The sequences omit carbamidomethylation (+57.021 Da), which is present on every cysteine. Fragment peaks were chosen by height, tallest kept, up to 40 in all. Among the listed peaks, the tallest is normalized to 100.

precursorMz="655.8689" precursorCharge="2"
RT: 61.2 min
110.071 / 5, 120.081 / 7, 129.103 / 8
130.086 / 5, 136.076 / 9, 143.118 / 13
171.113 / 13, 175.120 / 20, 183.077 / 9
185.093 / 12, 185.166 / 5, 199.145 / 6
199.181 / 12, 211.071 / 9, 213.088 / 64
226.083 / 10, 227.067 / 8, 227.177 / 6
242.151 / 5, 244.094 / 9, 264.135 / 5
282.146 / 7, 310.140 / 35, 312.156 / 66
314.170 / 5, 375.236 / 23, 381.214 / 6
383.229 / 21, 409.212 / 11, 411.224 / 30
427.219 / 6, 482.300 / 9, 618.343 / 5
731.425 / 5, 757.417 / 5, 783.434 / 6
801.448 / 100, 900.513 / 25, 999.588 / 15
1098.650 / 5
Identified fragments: y_1 (175.120), a_2 (185.093), internal VV (199.145), b_2 (213.088), b_3 (312.156), internal DVV (314.170), y_3 (375.236), a_4 (383.229), b_4 (411.224), internal PTLD (427.219), y_7-H2O (783.434), y_7 (801.448), y_8 (900.513), y_9 (999.588), y_10 (1098.650)
Proposed peptides:
- PDVVVPTLDTVR - 0.99
PTMs: none
Precursor mass error: -0.7 ppm
Matched intensity: 64%
Cleavages seen: 6 of 11
Protein's organism: Homo sapiens
Observed mass: 1309.723 Da
Stretches of unproven order: P1-D2, P6-D9, T10-V11

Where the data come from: Species of origin: Homo sapiens. The technique used to fragment the peptides was HCD.